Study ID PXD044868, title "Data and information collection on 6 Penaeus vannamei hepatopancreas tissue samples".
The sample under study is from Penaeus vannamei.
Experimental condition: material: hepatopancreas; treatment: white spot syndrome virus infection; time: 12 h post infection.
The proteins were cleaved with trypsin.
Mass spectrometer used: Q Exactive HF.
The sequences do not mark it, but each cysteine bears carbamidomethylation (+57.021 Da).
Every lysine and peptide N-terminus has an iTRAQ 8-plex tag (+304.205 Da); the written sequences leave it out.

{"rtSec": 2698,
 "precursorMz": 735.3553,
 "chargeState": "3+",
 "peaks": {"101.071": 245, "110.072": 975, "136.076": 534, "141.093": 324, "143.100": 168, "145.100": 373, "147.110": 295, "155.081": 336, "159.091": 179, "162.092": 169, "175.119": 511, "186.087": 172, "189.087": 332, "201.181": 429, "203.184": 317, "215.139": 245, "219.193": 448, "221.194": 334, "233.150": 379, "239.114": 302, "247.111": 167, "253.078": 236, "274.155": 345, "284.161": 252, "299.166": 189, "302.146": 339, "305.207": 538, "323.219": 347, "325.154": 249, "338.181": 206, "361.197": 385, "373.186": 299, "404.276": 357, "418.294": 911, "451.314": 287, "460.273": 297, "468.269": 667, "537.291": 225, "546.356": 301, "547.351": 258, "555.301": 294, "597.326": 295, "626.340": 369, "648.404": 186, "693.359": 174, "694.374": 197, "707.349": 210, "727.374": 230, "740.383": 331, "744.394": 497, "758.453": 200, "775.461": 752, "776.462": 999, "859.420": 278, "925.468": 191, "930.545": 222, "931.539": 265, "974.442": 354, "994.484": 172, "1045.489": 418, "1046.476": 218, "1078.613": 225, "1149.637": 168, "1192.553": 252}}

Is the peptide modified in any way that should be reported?
No, there is none to report.

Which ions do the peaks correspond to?
y1 at 175.119; y2 at 361.197; y3 at 460.273; y4 at 597.326; y4++ at 299.166; y5 at 744.394; y6 at 859.420; y7 at 974.442; y8 at 1045.489; y9 at 1192.553; b1 at 468.269; b2 at 555.301; b3 at 626.340; b4 at 740.383; b6 at 925.468; y5-NH3 at 727.374; b2-H2O at 537.291; b7-H2O at 994.484; imm Q at 101.071; imm H at 110.072; imm Y at 136.076; imm W at 159.091

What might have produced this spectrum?
YSANQGSFADDFHVWR (firm)

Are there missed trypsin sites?
None were missed.

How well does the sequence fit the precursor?
With a calculated m/z of 735.3536, the error comes to +2.3 ppm.

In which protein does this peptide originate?
Beta-1,3-glucan binding protein (C7M84_006199, A0A423TFV7), residues 253 to 268; number of other genes with the same peptide: 2.

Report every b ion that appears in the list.
b1, b2, b3, b4 and b6.